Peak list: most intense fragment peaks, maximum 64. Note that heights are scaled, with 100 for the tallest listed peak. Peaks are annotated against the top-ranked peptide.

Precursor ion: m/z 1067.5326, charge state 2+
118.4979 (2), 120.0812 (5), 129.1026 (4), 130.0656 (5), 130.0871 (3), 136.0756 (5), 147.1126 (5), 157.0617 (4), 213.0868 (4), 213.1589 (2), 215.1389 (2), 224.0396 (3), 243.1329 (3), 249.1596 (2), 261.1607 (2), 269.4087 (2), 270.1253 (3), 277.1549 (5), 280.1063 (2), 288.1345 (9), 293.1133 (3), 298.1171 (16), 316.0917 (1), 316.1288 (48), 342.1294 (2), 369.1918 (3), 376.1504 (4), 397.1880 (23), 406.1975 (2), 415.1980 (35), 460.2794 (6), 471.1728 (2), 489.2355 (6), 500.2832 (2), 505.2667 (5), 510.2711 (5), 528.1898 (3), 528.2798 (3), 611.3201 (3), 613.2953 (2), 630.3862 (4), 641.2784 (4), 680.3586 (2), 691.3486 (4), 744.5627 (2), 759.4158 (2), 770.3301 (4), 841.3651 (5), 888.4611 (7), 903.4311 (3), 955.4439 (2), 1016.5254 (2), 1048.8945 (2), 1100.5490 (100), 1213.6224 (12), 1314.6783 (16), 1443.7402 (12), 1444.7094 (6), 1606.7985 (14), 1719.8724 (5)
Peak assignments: y1 147.1126, y4 460.2794, y6 630.3862, y7 759.4158, y8 888.4611, y10 1100.5490, y11 1213.6224, y12 1314.6783, y13 1443.7402, y14 1606.7985, y15 1719.8724, b2 316.1288, b3 415.1980, b4 528.2798, b5 691.3486, y1-H2O 129.1026, y1-NH3 130.0871, b2-H2O 298.1171, b3-H2O 397.1880, b4-H2O 510.2711, b7-H2O 903.4311, b8-H2O 1016.5254, a2 288.1345, int PD 213.0868, int VL 213.1589, int TI 215.1389, int IE 243.1329, int LY-CO 249.1596, int LY 277.1549, int YE 293.1133, int PDE 342.1294, int LYE 406.1975, int PDEE 471.1728, int VLYE 505.2667, int PDEEGI 641.2784, imm(Y) 136.0756
Peptide call: EWVLYETIPDEEGIEALK
Assignment confidence: 0.99
Mods: none; Chemical formula: C98H148N20O33; Calculated mass: 2133.0518 Da; Precursor mass error: -0.5 ppm; Neutral mass: 2133.051 Da

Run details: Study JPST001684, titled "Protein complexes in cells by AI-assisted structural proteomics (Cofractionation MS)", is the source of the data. The sample was prepared from Bacillus subtilis subsp. subtilis str. 168. Recorded for this sample: strain: 168. The digesting enzyme was trypsin. Mass spectrometer: Q Exactive.